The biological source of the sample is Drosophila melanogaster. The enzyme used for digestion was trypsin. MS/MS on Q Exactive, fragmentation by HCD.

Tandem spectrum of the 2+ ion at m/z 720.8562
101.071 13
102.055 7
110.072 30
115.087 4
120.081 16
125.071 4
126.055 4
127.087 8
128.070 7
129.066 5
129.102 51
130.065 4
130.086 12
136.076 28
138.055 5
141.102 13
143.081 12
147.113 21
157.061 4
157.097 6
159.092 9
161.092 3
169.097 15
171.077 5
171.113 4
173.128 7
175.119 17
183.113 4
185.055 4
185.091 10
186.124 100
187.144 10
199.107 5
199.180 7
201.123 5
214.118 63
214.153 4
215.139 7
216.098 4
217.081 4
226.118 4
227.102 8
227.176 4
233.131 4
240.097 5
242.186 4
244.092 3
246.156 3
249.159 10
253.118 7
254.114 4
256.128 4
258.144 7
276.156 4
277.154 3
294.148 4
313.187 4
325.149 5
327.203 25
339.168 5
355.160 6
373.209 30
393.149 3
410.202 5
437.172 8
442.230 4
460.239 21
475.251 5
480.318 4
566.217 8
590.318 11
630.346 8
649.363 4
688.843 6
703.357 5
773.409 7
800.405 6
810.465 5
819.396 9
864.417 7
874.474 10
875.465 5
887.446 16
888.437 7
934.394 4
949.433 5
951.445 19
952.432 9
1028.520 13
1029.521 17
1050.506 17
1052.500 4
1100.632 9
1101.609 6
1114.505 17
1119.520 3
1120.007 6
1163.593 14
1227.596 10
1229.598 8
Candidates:
1) NVLYSSM[+15.9949]GLSPEK, probability 99%
Elemental formula: C62H101N15O22S; Theoretical neutral mass: 1439.6966 Da; Precursor error: +0.8 ppm; From protein: Protein piwi (piwi, Q9VKM1); Protein positions: 777-789; Taxon: Drosophila melanogaster; Order taken from the database: N1-V2, S6-M7, G8-L9
Assigned peaks: 102.055 imm. E; 129.102 y1-H2O; 130.086 y1-NH3; 136.076 imm. Y; 147.113 y1; 186.124 a2; 214.118 b2; 258.144 y2-H2O; 276.156 y2; 327.203 b3; 373.209 y3; 442.230 y4-H2O; 460.239 y4; 630.346 y6; 864.417 y8; 887.446 y9-CH4SO; 951.445 y9; 1050.506 y10-CH4SO; 1114.505 y10; 1163.593 y11-CH4SO; 1227.596 y11